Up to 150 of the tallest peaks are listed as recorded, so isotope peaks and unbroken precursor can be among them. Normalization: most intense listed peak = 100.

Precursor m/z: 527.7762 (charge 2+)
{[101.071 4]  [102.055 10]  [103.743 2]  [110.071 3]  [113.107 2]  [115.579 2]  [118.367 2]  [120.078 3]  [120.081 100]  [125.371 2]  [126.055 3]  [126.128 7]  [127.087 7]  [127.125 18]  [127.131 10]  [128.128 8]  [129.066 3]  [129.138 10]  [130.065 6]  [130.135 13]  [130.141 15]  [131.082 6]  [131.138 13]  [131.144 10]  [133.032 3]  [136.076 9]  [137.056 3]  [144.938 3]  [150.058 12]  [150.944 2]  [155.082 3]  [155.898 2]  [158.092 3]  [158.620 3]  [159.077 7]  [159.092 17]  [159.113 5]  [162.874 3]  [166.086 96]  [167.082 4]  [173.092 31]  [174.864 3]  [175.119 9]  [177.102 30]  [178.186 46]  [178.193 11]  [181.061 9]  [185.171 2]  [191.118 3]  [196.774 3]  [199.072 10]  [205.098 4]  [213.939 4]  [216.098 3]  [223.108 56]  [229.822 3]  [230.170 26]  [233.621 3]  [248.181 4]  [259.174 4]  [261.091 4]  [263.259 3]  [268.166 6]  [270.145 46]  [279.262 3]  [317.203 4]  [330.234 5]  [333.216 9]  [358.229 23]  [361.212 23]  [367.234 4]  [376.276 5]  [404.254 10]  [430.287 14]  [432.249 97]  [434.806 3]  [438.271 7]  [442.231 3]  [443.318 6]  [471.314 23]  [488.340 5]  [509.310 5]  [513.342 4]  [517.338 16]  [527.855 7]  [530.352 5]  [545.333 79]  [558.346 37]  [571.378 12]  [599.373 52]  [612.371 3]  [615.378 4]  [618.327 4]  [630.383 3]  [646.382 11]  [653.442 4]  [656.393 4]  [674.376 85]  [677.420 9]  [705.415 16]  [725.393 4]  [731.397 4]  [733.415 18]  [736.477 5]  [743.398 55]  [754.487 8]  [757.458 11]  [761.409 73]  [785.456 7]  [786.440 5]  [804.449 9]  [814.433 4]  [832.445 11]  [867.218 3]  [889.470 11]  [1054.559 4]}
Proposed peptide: [TMT6plex]-MAIESAGF, near certain, 99%
Modified residues: a TMT 6/10/11-plex tag on the N-terminus; Chemical formula: C44[13C]4H76N9[15N]O14S; Explained intensity: 58%; Organism: Homo sapiens; Termini: one end was not made by the enzyme; Stretches of unproven order: none
Peak assignments: internal AG-CO (101.071) | E immonium (102.055) | F immonium (120.081) | tag reporter (126.128) | tag reporter (127.125) | tag reporter (127.131) | tag reporter (128.128) | internal AG (129.066) | tag reporter (129.138) | tag reporter (130.135) | tag reporter (130.141) | internal SA-CO (131.082) | tag reporter (131.138) | tag reporter (131.144) | internal SA (159.077) | y1+ (166.086) | y2-H2O+ (205.098) | internal SAG (216.098) | y2+ (223.108) | intact tag (230.170) | a1+ (333.216) | b1+ (361.212) | a2+ (404.254) | b2+ (432.249) | a3+ (517.338) | b3+ (545.333) | a4+ (646.382) | b4+ (674.376) | a5+ (733.415) | b5-H2O+ (743.398) | b5+ (761.409) | a6+ (804.449) | b6-H2O+ (814.433) | b6+ (832.445) | b7+ (889.470)

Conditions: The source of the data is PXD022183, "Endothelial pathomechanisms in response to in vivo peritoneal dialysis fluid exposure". Source species: Homo sapiens. The study examines how exposure to conventional glucose-based peritoneal dialysis fluid changes the proteome of peritoneal vascular endothelium. Omental arterioles were micro-dissected from biopsies of children on peritoneal dialysis and of age-matched controls with normal renal function, then compared by TMT multiplexed proteomics; a parallel in vitro endothelial cell model tested dialysis fluid with and without alanyl-glutamine. For digestion, trypsin was used. These are HCD spectra acquired on Q Exactive.